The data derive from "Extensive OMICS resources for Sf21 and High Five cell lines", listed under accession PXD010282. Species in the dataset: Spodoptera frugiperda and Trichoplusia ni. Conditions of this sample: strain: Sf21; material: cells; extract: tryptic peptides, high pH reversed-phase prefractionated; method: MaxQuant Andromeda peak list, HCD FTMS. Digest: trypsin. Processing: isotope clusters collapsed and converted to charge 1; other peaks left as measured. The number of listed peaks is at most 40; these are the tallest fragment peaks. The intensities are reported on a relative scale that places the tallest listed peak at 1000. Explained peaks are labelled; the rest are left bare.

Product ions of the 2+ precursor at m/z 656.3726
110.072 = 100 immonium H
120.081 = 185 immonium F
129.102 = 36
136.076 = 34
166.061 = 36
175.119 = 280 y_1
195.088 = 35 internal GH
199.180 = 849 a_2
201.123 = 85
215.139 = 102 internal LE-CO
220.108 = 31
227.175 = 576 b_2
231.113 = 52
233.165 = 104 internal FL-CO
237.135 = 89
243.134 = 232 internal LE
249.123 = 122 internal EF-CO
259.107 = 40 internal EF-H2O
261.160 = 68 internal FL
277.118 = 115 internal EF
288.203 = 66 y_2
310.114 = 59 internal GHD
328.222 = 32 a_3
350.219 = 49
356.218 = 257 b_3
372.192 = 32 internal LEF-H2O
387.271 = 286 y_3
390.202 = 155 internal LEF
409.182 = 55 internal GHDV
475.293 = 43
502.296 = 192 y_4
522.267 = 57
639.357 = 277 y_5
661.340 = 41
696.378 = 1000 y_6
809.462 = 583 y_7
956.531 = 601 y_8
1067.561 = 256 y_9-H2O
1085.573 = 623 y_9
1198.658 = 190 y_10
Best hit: ILEFLGHDVLR 0.99
Chemical formula: C61H98N16O16
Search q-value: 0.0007
Measured neutral mass: 1310.731 Da
Order not shown by the fragments: none